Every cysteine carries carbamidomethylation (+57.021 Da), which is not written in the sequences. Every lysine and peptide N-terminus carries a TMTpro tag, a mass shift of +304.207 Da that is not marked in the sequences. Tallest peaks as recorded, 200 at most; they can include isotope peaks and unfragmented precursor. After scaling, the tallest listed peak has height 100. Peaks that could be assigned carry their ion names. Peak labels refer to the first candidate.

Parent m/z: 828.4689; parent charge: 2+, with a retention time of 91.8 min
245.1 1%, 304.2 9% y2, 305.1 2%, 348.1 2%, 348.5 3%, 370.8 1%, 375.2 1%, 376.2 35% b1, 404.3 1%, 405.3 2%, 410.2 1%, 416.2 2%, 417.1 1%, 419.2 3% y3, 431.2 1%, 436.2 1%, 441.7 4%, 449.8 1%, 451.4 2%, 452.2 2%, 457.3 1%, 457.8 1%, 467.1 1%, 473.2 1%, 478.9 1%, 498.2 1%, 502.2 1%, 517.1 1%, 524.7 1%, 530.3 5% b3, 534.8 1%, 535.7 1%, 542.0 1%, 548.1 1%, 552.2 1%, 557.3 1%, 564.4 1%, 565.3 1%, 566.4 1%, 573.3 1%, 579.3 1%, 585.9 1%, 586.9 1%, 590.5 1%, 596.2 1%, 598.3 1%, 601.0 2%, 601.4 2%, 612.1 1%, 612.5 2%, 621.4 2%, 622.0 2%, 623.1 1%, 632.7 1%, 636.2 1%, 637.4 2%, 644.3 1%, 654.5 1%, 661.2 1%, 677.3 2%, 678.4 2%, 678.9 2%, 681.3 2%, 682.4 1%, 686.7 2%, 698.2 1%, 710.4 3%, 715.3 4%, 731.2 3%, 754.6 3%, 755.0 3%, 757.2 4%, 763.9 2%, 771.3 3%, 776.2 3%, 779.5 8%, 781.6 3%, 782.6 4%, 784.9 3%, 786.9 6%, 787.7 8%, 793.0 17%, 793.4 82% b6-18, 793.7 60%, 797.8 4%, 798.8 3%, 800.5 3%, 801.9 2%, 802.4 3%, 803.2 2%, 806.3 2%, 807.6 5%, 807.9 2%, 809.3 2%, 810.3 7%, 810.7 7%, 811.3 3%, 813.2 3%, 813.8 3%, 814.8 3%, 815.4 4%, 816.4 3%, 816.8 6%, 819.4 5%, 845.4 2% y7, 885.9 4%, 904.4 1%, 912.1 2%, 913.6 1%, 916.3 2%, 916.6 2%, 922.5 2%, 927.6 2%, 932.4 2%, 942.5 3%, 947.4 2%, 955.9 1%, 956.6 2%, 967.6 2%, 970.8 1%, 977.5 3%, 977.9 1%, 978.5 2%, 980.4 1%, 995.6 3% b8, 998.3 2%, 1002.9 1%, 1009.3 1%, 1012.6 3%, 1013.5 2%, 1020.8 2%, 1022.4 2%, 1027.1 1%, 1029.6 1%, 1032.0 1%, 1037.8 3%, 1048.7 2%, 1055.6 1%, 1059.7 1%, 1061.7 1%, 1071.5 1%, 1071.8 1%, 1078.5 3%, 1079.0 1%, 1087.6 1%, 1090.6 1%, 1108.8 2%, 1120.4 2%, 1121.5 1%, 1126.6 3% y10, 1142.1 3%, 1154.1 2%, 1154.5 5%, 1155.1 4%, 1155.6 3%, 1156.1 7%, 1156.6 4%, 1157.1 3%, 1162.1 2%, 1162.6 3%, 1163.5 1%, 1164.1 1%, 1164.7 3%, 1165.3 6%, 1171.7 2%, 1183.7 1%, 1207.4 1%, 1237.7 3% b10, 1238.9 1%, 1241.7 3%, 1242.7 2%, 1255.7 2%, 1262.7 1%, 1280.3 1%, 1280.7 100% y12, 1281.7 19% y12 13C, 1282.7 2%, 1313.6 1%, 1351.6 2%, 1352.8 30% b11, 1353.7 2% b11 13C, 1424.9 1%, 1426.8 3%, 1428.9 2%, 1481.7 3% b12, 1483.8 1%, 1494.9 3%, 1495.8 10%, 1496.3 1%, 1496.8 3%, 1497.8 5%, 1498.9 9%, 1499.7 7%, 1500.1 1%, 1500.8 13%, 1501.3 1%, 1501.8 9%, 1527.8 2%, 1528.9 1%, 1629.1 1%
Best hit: APGPIAALLEDER (near certain, 99%)
PTMs: only the fixed ones; Elemental formula: C67[13C]7H123N17[15N]2O23; Theoretical neutral mass: 1654.9215 Da; Backbone bonds with an ion: 7 of 12; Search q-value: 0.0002; Precursor neutral mass: 1654.923 Da

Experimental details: The sample comes from Streptomyces formicae. Recorded for this sample: material: whole-cell biomass; medium: SFM agar; time: 5 days growth. The digestion used trypsin. Instrument = Orbitrap Eclipse; fragmentation = CID. Fragment masses are of low resolution, good to about 0.5 m/z.